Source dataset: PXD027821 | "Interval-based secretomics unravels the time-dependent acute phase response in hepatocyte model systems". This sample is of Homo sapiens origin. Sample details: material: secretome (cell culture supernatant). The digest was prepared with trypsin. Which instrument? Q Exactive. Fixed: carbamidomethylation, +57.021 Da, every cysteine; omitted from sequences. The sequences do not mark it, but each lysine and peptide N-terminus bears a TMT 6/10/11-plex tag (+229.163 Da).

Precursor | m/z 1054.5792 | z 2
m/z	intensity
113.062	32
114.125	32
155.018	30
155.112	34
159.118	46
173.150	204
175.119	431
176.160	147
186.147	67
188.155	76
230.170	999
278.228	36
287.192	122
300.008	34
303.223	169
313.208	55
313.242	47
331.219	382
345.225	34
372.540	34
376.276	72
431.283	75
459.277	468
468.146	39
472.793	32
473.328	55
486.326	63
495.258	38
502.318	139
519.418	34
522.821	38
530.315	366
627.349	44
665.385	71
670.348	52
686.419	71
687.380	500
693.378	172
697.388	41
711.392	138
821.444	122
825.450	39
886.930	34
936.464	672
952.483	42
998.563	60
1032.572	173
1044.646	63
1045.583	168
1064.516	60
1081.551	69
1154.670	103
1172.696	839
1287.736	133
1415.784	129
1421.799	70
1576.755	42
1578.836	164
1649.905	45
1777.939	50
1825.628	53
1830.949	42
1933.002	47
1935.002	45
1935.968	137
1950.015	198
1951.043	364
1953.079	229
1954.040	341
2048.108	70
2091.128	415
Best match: TQAYQDQKPGTSGLR [confident]
Modified residues: only the fixed ones | Formula: C85[13C]8H152N24[15N]2O29 | Theoretical neutral mass: 2107.1428 Da | Precursor mass error: +0.5 ppm | Explained intensity: 64% | Protein match: Phosphoglucomutase-1 (PGM1, P36871) | Location: 9-23 | Species: Homo sapiens | Precursor neutral mass: 2107.144 Da | Residues whose order the peaks leave open: P9-S12, G13-L14
Labelled peaks:
  175.119 y1
  345.225 y3
  687.380 y7
  1044.646 y8
  522.821 y8++
  1172.696 y9
  1287.736 y10
  1415.784 y11
  1578.836 y12
  1649.905 y13
  825.450 y13++
  1777.939 y14
  331.219 b1
  459.277 b2
  530.315 b3
  693.378 b4
  821.444 b5
  936.464 b6
  1064.516 b7
  1421.799 b8
  711.392 b8++
  670.348 y7-NH3
  1154.670 y9-H2O
  303.223 a1
  431.283 a2
  502.318 a3
  665.385 a4
  1045.583 precursor-H2O++
  486.326 int. QK
  230.170 intact tag